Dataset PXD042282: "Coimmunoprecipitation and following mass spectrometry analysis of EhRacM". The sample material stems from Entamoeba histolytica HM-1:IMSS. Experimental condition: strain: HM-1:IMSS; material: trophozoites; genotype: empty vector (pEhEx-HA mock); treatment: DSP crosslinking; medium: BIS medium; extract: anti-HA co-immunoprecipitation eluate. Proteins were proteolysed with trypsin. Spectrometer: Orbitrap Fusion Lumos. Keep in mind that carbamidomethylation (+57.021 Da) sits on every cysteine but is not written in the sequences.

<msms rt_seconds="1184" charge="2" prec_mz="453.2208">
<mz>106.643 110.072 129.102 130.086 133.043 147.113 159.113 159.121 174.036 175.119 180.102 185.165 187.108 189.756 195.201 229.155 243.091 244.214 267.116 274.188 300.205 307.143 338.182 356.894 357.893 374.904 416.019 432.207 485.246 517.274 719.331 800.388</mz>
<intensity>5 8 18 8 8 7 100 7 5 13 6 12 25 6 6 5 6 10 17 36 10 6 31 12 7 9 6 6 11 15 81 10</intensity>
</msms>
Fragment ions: a2 159.113, y1 175.119, b2 187.108, y2 274.188, y4 517.274, y6 719.331, y7-H2O 800.388
Assignment: SVSDQDVR
Estimated confidence: firm, 98%
Calculated monoisotopic mass: 904.4250 Da
Precursor error: +2.2 ppm
Share of listed intensity explained: 55%
Bond coverage: 4 of 7
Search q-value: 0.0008
Protein match: Cell division cycle protein 48, putative (EHI_045120, C4LTC5)
Taxon: Entamoeba histolytica